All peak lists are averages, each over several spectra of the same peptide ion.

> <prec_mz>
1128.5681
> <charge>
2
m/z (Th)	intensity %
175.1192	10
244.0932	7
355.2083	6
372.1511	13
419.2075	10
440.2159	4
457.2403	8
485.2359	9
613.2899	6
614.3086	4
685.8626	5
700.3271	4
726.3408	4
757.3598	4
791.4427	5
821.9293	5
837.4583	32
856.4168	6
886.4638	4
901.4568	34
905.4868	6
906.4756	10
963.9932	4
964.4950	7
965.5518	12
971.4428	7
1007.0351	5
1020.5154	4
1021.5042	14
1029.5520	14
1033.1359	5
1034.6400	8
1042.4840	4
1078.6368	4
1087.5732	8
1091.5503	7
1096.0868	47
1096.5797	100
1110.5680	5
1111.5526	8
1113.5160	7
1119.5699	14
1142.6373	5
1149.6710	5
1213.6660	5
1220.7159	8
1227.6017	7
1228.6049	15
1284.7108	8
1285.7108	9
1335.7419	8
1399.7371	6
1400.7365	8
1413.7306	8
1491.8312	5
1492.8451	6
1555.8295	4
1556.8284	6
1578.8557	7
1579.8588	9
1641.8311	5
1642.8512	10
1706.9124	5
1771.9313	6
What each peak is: 175.1192 [y1+], 419.2075 [y3+], 901.4568 [y8+], 1029.5520 [y9+], 1142.6373 [y10+], 1213.6660 [y11+], 1284.7108 [y12+], 1399.7371 [y13+], 1555.8295 [y15+], 1642.8512 [y16+], 821.9293 [y16++], 1007.0351 [y19++], 244.0932 [b3+], 372.1511 [b4+], 485.2359 [b5+], 355.2083 [y3-CH4SO+], 837.4583 [y8-CH4SO+], 965.5518 [y9-CH4SO+], 1078.6368 [y10-CH4SO+], 1149.6710 [y11-CH4SO+], 1220.7159 [y12-CH4SO+], 1335.7419 [y13-CH4SO+], 1491.8312 [y15-CH4SO+], 1578.8557 [y16-CH4SO+], 457.2403 [a5+], 1096.5797 [prec-CH4SO++], 1119.5699 [prec-H2O++], 1285.7108 [y12+ iso1], 1400.7365 [y13+ iso1], 1492.8451 [y15-CH4SO+ iso1], 1556.8284 [y15+ iso1], 1579.8588 [y16-CH4SO+ iso1]
Possible peptides:
1. AGDQIQ[Deamidated]SGVDAAIKPGNTLPM[Oxidation]R (very high, 99%)
Modified residues: deamidation on Q6 and oxidation on M21
Bond coverage: 13 of 21
Protein: Large ribosomal subunit protein uL2 (rplB, P60422)
Location: 112-133
Organism: Escherichia coli
Residues whose order the peaks leave open: A1-D3, G8-V9, P15-L19, P20-M21

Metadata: Taxon: Escherichia coli. Fragmentation method: HCD.